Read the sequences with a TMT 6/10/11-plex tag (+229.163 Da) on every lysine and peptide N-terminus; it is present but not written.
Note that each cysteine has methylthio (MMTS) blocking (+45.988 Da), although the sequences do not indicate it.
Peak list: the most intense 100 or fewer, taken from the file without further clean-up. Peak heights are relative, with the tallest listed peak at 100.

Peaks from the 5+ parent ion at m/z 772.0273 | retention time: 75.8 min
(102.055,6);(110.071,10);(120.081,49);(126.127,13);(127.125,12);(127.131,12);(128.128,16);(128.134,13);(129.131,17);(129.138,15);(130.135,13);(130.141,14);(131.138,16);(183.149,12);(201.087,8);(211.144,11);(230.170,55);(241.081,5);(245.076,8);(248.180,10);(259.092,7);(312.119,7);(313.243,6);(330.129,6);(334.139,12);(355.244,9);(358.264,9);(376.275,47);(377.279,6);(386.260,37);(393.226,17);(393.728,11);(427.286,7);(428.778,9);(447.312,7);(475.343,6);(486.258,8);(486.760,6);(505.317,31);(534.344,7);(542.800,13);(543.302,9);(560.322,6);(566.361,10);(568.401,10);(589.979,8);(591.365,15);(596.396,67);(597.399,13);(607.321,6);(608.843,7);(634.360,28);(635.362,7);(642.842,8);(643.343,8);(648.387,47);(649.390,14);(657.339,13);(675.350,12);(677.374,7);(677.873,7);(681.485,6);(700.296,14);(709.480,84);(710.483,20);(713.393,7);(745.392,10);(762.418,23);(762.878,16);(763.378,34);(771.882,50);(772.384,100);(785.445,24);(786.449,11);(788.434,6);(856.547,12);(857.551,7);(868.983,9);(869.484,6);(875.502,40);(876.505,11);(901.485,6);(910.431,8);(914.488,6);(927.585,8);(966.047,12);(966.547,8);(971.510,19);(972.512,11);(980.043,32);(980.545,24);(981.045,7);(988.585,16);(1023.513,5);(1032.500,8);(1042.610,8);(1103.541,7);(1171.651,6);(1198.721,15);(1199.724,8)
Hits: {"GVPIIFADELDDSKPPPSSSM[Oxidation]PLILQEEK": 0.90}
Elemental formula: C165[13C]12H286N35[15N]3O54S
Bond coverage: 15 of 28
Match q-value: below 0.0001
Protein: Dystroglycan 1 (Dag1, Q62165)
Order taken from the database: G1-V2, P3-I4, L10-K14, P15-M21, P22-L23
Peak labels: 102.055 (imm E), 120.081 (imm F), 126.127 (tag reporter), 127.125 (tag reporter), 127.131 (tag reporter), 128.128 (tag reporter), 128.134 (tag reporter), 129.131 (tag reporter), 129.138 (tag reporter), 130.135 (tag reporter), 130.141 (tag reporter), 131.138 (tag reporter), 183.149 (internal PI-CO), 211.144 (internal PI), 230.170 (intact tag), 241.081 (internal EE-H2O), 245.076 (internal DE), 259.092 (internal EE), 334.139 (internal FAD), 358.264 (a2), 376.275 (y1), 377.279 (y1 isotope), 386.260 (b2), 505.317 (y2), 560.322 (internal DSK), 568.401 (a4), 596.396 (b4), 597.399 (b4 isotope), 634.360 (y3), 635.362 (y3 isotope), 675.350 (internal DDSK), 681.485 (a5), 709.480 (b5), 710.483 (b5 isotope), 745.392 (y4-NH3), 762.418 (y4), 856.547 (b6), 857.551 (b6 isotope), 875.502 (y5), 876.505 (y5 isotope), 927.585 (b7), 980.043 (b14++), 980.545 (b14++ isotope), 981.045 (b14++ 2nd isotope), 988.585 (y6), 1042.610 (b8), 1171.651 (b9), 1198.721 (y8), 1199.724 (y8 isotope)

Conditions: Species sampled: Mus musculus. Conditions of this sample: strain: C57BL/6J; material: quadriceps muscle; extract: TiO2 phosphopeptide enrichment (acetyl-lysine flow-through); sex: female; mixed groups: young, aged, aged + Corylin, pooled reference. Proteolytic enzyme: trypsin. The mass spectrometer used for acquisition was Orbitrap Fusion Lumos.